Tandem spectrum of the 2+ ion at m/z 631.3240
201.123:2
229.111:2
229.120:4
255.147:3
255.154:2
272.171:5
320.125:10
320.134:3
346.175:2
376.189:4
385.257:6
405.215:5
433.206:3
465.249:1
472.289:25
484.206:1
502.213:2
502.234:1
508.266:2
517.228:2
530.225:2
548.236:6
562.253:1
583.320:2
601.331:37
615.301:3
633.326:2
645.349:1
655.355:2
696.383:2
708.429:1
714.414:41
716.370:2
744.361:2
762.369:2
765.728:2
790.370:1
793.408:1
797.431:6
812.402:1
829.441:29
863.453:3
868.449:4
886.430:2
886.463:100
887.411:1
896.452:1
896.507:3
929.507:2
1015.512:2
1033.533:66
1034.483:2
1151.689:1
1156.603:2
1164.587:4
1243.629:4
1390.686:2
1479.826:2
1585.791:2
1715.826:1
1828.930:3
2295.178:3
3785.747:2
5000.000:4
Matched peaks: y2 = 272.171, y3 = 385.257, y4 = 472.289, y5 = 601.331, y6 = 714.414, y7 = 829.441, y8 = 886.463, y9 = 1033.533, b2 = 229.120, b3 = 376.189, b4 = 433.206, b5 = 548.236, b7 = 790.370, y2-NH3 = 255.147, y5-H2O = 583.320, y8-H2O = 868.449, y9-H2O = 1015.512, y9-H2O^2 = 508.266, b5-H2O = 530.225, a2 = 201.123, a4 = 405.215, a7 = 762.369, internal FGD = 320.125
Putative peptide: DLFGDLESLPR, 0.99
Formula: C56H88N14O19; Theoretical neutral mass: 1260.6350 Da; Mass error: -1.2 ppm; Bond coverage: 8 of 10; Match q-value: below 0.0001; Measured neutral mass: 1260.633 Da; Residues whose order the peaks leave open: D1-L2, P10-R11

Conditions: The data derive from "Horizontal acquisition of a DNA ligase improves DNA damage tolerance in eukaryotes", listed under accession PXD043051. Origin (species): Adineta vaga. Protease used: trypsin. Spectrometer: timsTOF Pro.